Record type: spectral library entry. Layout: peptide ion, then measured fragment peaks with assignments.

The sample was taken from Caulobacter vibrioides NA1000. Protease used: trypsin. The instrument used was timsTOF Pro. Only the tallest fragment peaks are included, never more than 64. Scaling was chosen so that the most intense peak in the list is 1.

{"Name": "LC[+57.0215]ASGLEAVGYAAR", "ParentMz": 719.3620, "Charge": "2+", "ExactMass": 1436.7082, "peaks": [[209.125, 0.081], [228.105, 0.073], [246.127, 0.088, "a2"], [254.149, 0.166], [274.122, 0.232, "b2"], [301.185, 0.060], [317.198, 0.052, "y3"], [345.162, 0.203, "b3"], [357.226, 0.066], [363.197, 0.088], [398.201, 0.059], [404.198, 0.078], [429.202, 0.048], [441.673, 0.048], [442.265, 0.056], [458.220, 0.092], [461.218, 0.185, "a5"], [466.275, 0.050], [480.257, 0.194, "y4"], [489.215, 0.132, "b5"], [499.256, 0.051], [537.277, 0.675, "y5"], [538.778, 0.048, "y11-NH3(2+)"], [551.229, 0.051], [556.292, 0.061], [563.180, 0.058], [574.307, 0.091, "a6"], [595.778, 0.062], [602.299, 0.198, "b6"], [618.264, 0.048], [636.348, 0.538, "y6"], [654.316, 0.116, "y13-NH3(2+)"], [660.305, 0.111], [660.347, 0.064], [662.821, 0.520, "y13(2+)"], [670.379, 0.054], [689.299, 0.096], [707.384, 0.674, "y7"], [710.392, 0.046], [710.857, 0.090, "prec-NH3(2+)"], [711.348, 0.047], [711.374, 0.048], [713.644, 0.052], [714.336, 0.074], [724.915, 0.057], [731.338, 0.180, "b7"], [802.371, 0.077, "b8"], [803.396, 0.049], [836.429, 1.000, "y8"], [836.460, 0.077], [856.391, 0.112], [884.455, 0.061], [901.447, 0.055, "b9"], [932.486, 0.062, "y9-NH3"], [949.509, 0.268, "y9"], [1006.536, 0.421, "y10"], [1075.553, 0.056, "y11-H2O"], [1093.539, 0.046], [1093.569, 0.585, "y11"], [1131.597, 0.120], [1132.620, 0.106], [1164.592, 0.262, "y12"], [1165.628, 0.084], [1438.728, 0.328]]}
Confidence: very high, 99%

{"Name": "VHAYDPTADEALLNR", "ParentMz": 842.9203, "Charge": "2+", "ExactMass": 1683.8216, "peaks": [[220.109, 0.022], [237.133, 0.058, "b2"], [290.157, 0.017, "b3-H2O"], [308.170, 0.105, "b3"], [400.153, 0.013], [402.236, 0.011], [427.272, 0.011], [471.234, 0.040, "b4"], [487.194, 0.031, "internal-HAYD"], [528.317, 0.010], [586.264, 0.251, "b5"], [586.343, 0.019], [587.243, 0.012], [715.408, 0.051, "y6"], [719.838, 0.011], [725.355, 0.011], [795.334, 0.012], [812.419, 0.023, "y7-H2O"], [831.434, 0.029], [834.406, 0.037, "prec-NH3(2+)"], [834.896, 0.019], [838.262, 0.011], [1002.526, 0.017, "y9"], [1099.530, 0.012], [1099.574, 0.137, "y10"], [1214.608, 0.036, "y11"], [1377.656, 0.013, "y12"], [1377.687, 0.027], [1378.737, 0.011], [1448.714, 0.047, "y13"], [1585.756, 0.112, "y14"], [1648.791, 0.038], [1684.832, 1.000, "prec"]]}
Confidence: very high, 99%

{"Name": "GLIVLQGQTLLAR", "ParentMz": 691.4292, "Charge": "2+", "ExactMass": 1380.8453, "peaks": [[211.181, 0.039], [239.180, 0.027], [253.099, 0.034], [253.228, 0.022], [270.107, 0.019], [270.180, 0.054], [284.173, 0.018], [284.195, 0.325, "b3"], [299.166, 0.093], [299.174, 0.079, "internal-LQG"], [310.136, 0.025], [341.217, 0.021, "internal-VLQ"], [342.215, 0.023, "y3-NH3"], [343.198, 0.020, "internal-QTL"], [352.258, 0.033], [355.268, 0.046], [359.240, 0.060, "y3"], [368.192, 0.019], [368.240, 0.021], [383.267, 0.412, "b4"], [397.180, 0.023], [397.283, 0.044], [412.252, 0.035], [434.755, 0.041, "y8-H2O(2+)"], [450.261, 0.018], [452.249, 0.024], [454.299, 0.019], [466.306, 0.019], [468.353, 0.061, "a5"], [469.282, 0.018], [472.321, 0.050, "y4"], [474.323, 0.030], [482.780, 0.041], [493.244, 0.019], [494.247, 0.022], [495.292, 0.036], [496.348, 0.155, "b5"], [510.263, 0.019], [511.251, 0.031], [540.842, 0.026], [549.832, 0.025, "y10(2+)"], [550.345, 0.022], [551.307, 0.019], [573.374, 0.108, "y5"], [596.416, 0.020], [606.388, 0.021, "y11(2+)"], [619.392, 0.028], [640.276, 0.022], [681.433, 0.041, "b7"], [684.409, 0.026, "y6-NH3"], [701.433, 0.104, "y6"], [758.454, 1.000, "y7"], [810.536, 0.020], [869.479, 0.127, "y8-NH3"], [886.512, 0.513, "y8"], [886.522, 0.089], [887.476, 0.028], [933.504, 0.048], [965.562, 0.018], [970.549, 0.022], [982.567, 0.051, "y9-NH3"], [999.597, 0.416, "y9"], [1000.711, 0.019], [1098.669, 0.218, "y10"]]}
Confidence: very high, 99%

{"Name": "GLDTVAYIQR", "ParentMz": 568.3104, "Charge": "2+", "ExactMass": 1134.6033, "peaks": [[216.096, 0.021], [217.079, 0.016], [223.105, 0.017], [225.156, 0.022], [226.124, 0.017], [268.138, 0.017], [270.142, 0.090], [277.148, 0.023], [286.120, 0.023], [286.138, 0.043, "b3"], [286.152, 0.026, "y2-NH3"], [303.178, 0.046, "y2"], [316.152, 0.033, "internal-DTV"], [326.141, 0.017], [339.205, 0.023], [341.173, 0.016], [344.160, 0.021], [356.164, 0.022], [356.224, 0.016], [369.177, 0.144, "b4-H2O"], [373.174, 0.019], [374.175, 0.025], [387.186, 0.141, "b4"], [403.157, 0.019], [416.258, 0.097, "y3"], [418.221, 0.025], [440.254, 0.021], [441.234, 0.022], [441.251, 0.021], [451.193, 0.019], [458.258, 0.079], [468.241, 0.053, "b5-H2O"], [471.236, 0.021], [477.209, 0.018], [484.275, 0.018], [512.272, 0.017], [520.235, 0.017], [530.306, 0.016], [537.298, 0.016], [543.250, 0.019], [544.790, 0.043], [550.300, 0.017], [557.292, 0.045, "b6"], [559.792, 0.025, "prec-NH3(2+)"], [559.814, 0.022], [562.301, 0.048, "y4-NH3"], [574.302, 0.018], [579.326, 0.274, "y4"], [580.317, 0.082], [586.280, 0.016], [588.372, 0.021], [632.342, 0.067], [644.282, 0.017], [650.362, 1.000, "y5"], [711.344, 0.017], [749.429, 0.278, "y6"], [850.478, 0.258, "y7"], [852.499, 0.021], [873.461, 0.019], [873.484, 0.022], [921.495, 0.016], [947.501, 0.165, "y8-H2O"], [948.470, 0.019, "y8-NH3"], [965.503, 0.270, "y8"]]}
Confidence: very high, 99%

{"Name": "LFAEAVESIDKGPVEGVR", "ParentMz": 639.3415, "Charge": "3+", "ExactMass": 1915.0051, "peaks": [[215.137, 0.013], [233.163, 0.057, "a2"], [261.159, 0.074, "b2"], [267.156, 0.017], [286.139, 0.017, "internal-VEG"], [287.168, 0.016], [332.197, 0.063, "b3"], [357.214, 0.014, "internal-IDK"], [371.196, 0.022], [384.156, 0.014], [403.663, 0.016], [419.191, 0.057, "internal-FAEA"], [421.245, 0.014, "y8(2+)"], [440.649, 0.014], [443.227, 0.024, "b4-H2O"], [454.238, 0.015], [460.256, 0.024, "y4"], [469.756, 0.018, "y9-H2O(2+)"], [532.276, 0.041, "b5"], [540.272, 0.013], [541.281, 0.014], [542.010, 0.017], [545.277, 0.032], [546.621, 0.015], [566.714, 0.014], [594.229, 0.013], [602.654, 0.024], [603.350, 0.029], [604.985, 0.017], [633.338, 0.073, "prec-H2O(3+)"], [643.338, 0.093, "y12(2+)"], [643.352, 0.030], [649.828, 0.020], [656.371, 0.076, "y6"], [661.694, 0.013], [682.322, 0.013], [695.377, 0.013, "y7-H2O"], [701.973, 0.013], [707.392, 0.013], [711.889, 0.014], [713.390, 0.200, "y7"], [714.884, 0.013], [719.389, 0.028, "y14-H2O(2+)"], [745.789, 0.014], [783.908, 0.026, "y15-H2O(2+)"], [793.421, 0.077, "b15(2+)"], [802.836, 0.013], [812.422, 0.015], [815.385, 0.021], [828.860, 0.023], [838.285, 0.015], [841.493, 0.072, "y8"], [849.360, 0.024], [903.468, 0.076], [956.503, 0.049], [956.520, 0.037, "y9"], [1156.633, 0.157, "y11"], [1285.670, 0.202, "y12"], [1384.743, 0.187, "y13"], [1455.778, 0.250, "y14"], [1584.827, 0.297, "y15"], [1655.864, 1.000, "y16"], [1693.844, 0.029], [1802.931, 0.383, "y17"]]}
Confidence: very high, 99%